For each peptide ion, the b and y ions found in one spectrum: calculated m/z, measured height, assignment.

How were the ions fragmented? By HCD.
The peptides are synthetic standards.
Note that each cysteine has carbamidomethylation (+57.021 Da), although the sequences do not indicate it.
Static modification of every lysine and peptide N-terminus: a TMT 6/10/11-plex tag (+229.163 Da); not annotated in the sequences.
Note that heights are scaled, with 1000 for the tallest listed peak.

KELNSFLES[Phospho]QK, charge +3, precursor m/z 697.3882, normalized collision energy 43
mz:294.22 int:130 <b1++>
mz:358.74 int:880 <b2++>
mz:376.28 int:730 <y1>
mz:415.28 int:290 <b3++>
mz:472.30 int:890 <b4++>
mz:504.33 int:250 <y2>
mz:515.82 int:1000 <b5++>
mz:587.43 int:110 <b1>
mz:589.35 int:490 <b6++>
mz:645.89 int:190 <b7++>
mz:710.42 int:80 <b8++>
mz:716.47 int:110 <b2>
mz:829.55 int:50 <b3>
mz:943.60 int:110 <b4>
mz:1030.63 int:80 <b5>
mz:1177.70 int:50 <b6>
mz:1290.78 int:20 <b7>

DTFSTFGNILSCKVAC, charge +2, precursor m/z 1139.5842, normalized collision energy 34
mz:179.05 int:50 <y1>
mz:250.09 int:30 <y2>
mz:345.20 int:1000 <b1>
mz:349.15 int:10 <y3>
mz:446.24 int:630 <b2>
mz:593.31 int:520 <b3>
mz:680.35 int:460 <b4>
mz:706.41 int:250 <y4>
mz:781.39 int:390 <b5>
mz:866.44 int:280 <y5>
mz:928.46 int:230 <b6>
mz:953.47 int:550 <y6>
mz:965.51 int:620 <b13++>
mz:967.49 int:20 <y15++>
mz:985.48 int:170 <b7>
mz:1015.05 int:530 <b14++>
mz:1050.56 int:420 <b15++>
mz:1066.56 int:380 <y7>
mz:1099.53 int:450 <b8>
mz:1179.64 int:120 <y8>
mz:1212.61 int:270 <b9>
mz:1293.69 int:70 <y9>
mz:1325.69 int:180 <b10>
mz:1350.71 int:230 <y10>
mz:1412.73 int:50 <b11>
mz:1497.78 int:120 <y11>
mz:1572.76 int:30 <b12>
mz:1598.82 int:60 <y12>
mz:1685.86 int:80 <y13>
mz:1832.92 int:30 <y14>
mz:1933.97 int:20 <y15>

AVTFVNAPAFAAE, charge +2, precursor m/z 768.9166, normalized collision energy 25
mz:148.06 int:70 <y1>
mz:219.10 int:110 <y2>
mz:290.13 int:60 <y3>
mz:400.28 int:20 <b2>
mz:437.20 int:90 <y4>
mz:501.32 int:20 <b3>
mz:605.29 int:300 <y6>
mz:648.39 int:70 <b4>
mz:676.33 int:40 <y7>
mz:747.46 int:170 <b5>
mz:790.37 int:20 <y8>
mz:861.50 int:190 <b6>
mz:932.54 int:1000 <b7>
mz:1100.63 int:190 <b9>
mz:1247.70 int:60 <b10>
mz:1318.74 int:20 <b11>

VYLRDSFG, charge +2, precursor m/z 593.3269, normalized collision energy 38
mz:223.11 int:590 <y2>
mz:310.14 int:40 <y3>
mz:329.24 int:600 <b1>
mz:381.25 int:310 <b4++>
mz:438.76 int:1000 <b5++>
mz:482.28 int:250 <b6++>
mz:492.30 int:740 <b2>
mz:555.81 int:150 <b7++>
mz:581.27 int:110 <y5>
mz:605.39 int:600 <b3>
mz:694.35 int:180 <y6>
mz:761.49 int:20 <b4>
mz:857.42 int:610 <y7>
mz:963.55 int:30 <b6>

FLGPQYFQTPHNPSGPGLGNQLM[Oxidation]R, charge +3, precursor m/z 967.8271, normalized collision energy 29
mz:175.12 int:151 <y1>
mz:377.24 int:245 <b1>
mz:435.24 int:19 <y3>
mz:490.32 int:264 <b2>
mz:547.34 int:264 <b3>
mz:621.82 int:57 <y12++>
mz:644.40 int:38 <b4>
mz:678.84 int:38 <y13++>
mz:734.36 int:94 <y6>
mz:747.37 int:57 <y14++>
mz:772.46 int:642 <b5>
mz:773.41 int:490 <b11++>
mz:795.89 int:208 <y15++>
mz:830.43 int:623 <b12++>
mz:904.47 int:57 <y8>
mz:922.47 int:94 <b14++>
mz:935.52 int:1000 <b6>
mz:950.98 int:57 <b15++>
mz:1001.52 int:151 <y9>
mz:1058.54 int:132 <y10>
mz:1065.51 int:57 <y19++>
mz:1082.59 int:453 <b7>
mz:1084.56 int:57 <b18++>
mz:1145.57 int:94 <y11>
mz:1170.09 int:38 <b20++>
mz:1210.65 int:547 <b8>
mz:1242.63 int:868 <y12>
mz:1290.66 int:38 <b22++>
mz:1311.69 int:830 <b9>
mz:1356.67 int:226 <y13>
mz:1493.73 int:57 <y14>
mz:1545.81 int:57 <b11>
mz:1590.78 int:132 <y15>

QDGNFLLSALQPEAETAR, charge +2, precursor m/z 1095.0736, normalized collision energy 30
mz:175.12 int:180 <y1>
mz:246.16 int:40 <y2>
mz:347.20 int:230 <y3>
mz:358.23 int:380 <b1>
mz:473.26 int:1000 <b2>
mz:476.25 int:50 <y4>
mz:530.28 int:90 <b3>
mz:547.28 int:390 <y5>
mz:644.32 int:320 <b4>
mz:676.33 int:40 <y6>
mz:773.38 int:970 <y7>
mz:791.39 int:460 <b5>
mz:901.44 int:310 <y8>
mz:904.47 int:670 <b6>
mz:1014.52 int:260 <y9>
mz:1017.56 int:640 <b7>
mz:1085.56 int:320 <y10>
mz:1104.59 int:290 <b8>
mz:1172.59 int:690 <y11>
mz:1175.63 int:290 <b9>
mz:1285.67 int:520 <y12>
mz:1288.71 int:430 <b10>
mz:1398.76 int:370 <y13>
mz:1416.77 int:810 <b11>
mz:1545.83 int:170 <y14>
mz:1642.86 int:130 <b13>
mz:1659.87 int:40 <y15>
mz:1713.90 int:30 <b14>
mz:1716.89 int:660 <y16>
mz:1831.92 int:250 <y17>
mz:1842.94 int:70 <b15>

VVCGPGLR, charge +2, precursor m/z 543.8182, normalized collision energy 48
mz:175.12 int:1000 <y1>
mz:288.20 int:60 <y2>
mz:329.24 int:850 <b1>
mz:428.31 int:460 <b2>
mz:442.28 int:160 <y4>
mz:499.30 int:180 <y5>
mz:588.34 int:300 <b3>
mz:645.36 int:700 <b4>
mz:659.33 int:150 <y6>
mz:742.41 int:40 <b5>
mz:758.40 int:180 <y7>
mz:799.43 int:220 <b6>